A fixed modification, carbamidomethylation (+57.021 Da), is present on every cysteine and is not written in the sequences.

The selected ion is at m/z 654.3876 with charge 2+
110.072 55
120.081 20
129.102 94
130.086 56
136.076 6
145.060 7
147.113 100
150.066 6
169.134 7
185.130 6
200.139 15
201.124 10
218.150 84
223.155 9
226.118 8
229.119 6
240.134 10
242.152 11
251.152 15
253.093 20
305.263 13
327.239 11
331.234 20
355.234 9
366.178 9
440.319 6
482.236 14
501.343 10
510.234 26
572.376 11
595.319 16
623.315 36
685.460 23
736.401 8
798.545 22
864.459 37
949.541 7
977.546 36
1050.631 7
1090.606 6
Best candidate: GSIDHILAGLIAK
Certainty: very high, 99%
Molecular formula: C59H102N16O17
Monoisotopic mass: 1306.7609 Da
Intensity explained: 90%
Bonds covered: 10 of 12
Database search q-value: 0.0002
Protein match: Probable extra-cytoplasmic solute receptor,putative component of transport system, tripartite tricarboxylate transport (TTT) family (H16_A3718, Q0K5E7)
Species: Cupriavidus necator
Measured neutral mass: 1306.761 Da
Residues whose order the peaks leave open: G1-S2, D4-H5
Annotated peaks: [(110.072, "imm H"), (129.102, "y1-H2O"), (130.086, "y1-NH3"), (145.060, "b2"), (147.113, "y1"), (185.130, "internal-LA"), (200.139, "y2-H2O"), (201.124, "y2-NH3"), (218.150, "y2"), (223.155, "internal-HI-CO"), (229.119, "internal-ID"), (240.134, "b3-H2O"), (242.152, "internal-LAG"), (251.152, "internal-HI"), (253.093, "internal-DH"), (331.234, "y3"), (355.234, "internal-ILAG"), (366.178, "internal-IDH"), (482.236, "a5"), (501.343, "y5"), (510.234, "b5"), (572.376, "y6"), (595.319, "a6"), (623.315, "b6"), (685.460, "y7"), (736.401, "b7"), (798.545, "y8"), (864.459, "b9"), (949.541, "a10"), (977.546, "b10"), (1050.631, "y10")]

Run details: Source species: Cupriavidus necator H16. Sample details: strain: Re2058/pCB113 (derived from H16); material: promoter pull-down eluate from crude protein extract; medium: mineral salts medium with canola oil and urea; treatment: promoter DNA pull-down. Cleavage enzyme: trypsin. Acquisition instrument: Q Exactive HF. The peak lists were processed by MaxQuant, which moves fragments of known charge to their 1+ m/z.